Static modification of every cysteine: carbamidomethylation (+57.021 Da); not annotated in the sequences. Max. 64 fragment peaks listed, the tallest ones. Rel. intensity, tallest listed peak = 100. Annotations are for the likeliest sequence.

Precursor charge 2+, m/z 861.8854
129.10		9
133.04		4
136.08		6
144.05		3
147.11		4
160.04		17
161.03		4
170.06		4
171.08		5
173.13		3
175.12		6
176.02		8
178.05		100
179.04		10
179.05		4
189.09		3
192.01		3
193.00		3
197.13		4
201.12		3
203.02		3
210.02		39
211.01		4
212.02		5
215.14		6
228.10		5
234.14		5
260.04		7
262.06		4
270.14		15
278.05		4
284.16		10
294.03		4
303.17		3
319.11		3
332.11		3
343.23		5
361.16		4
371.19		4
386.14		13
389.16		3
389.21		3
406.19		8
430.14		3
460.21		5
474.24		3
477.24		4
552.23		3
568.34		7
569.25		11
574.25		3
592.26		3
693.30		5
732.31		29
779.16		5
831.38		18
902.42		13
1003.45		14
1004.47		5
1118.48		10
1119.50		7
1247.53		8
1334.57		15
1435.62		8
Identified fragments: y1 +R = 175.12, y3 +CA = 406.19, y4 +Y = 569.25, y5 +Y = 732.31, y6 +V = 831.38, y7 +A = 902.42, y8 +T = 1003.45, y9 +D = 1118.48, y10 +E = 1247.53, y11 +S = 1334.57, y12 +T = 1435.62, b4 = 389.21, y3-NH3 = 389.16, y4-NH3 = 552.23, b3-H2O = 270.14, b4-H2O = 371.19, int(SED) = 332.11, imm. C(cam) = 133.04, imm. Y = 136.08
Top hit: SSLTSEDTAVYYCAR (high)
Elemental formula: C72H111N19O28S
Monoisotopic mass: 1721.7567 Da
Error: -0.2 ppm
Bonds covered: 11 of 14
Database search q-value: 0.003
Neutral mass: 1721.756 Da
Cleavage: one end was not made by the enzyme
Residues the ladder does not order: S1-L3, C13-A14

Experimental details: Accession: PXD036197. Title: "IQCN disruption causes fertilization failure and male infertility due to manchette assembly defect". Species sampled: Mus musculus. Recorded for this sample: strain: C57BL/6J; material: testis; time: 8 weeks of age; extract: calmodulin immunoprecipitation eluate. The digest was prepared with trypsin. The instrument was Q Exactive HF. Fragment m/z values are singly charged equivalents where a charge could be assigned, and as recorded otherwise.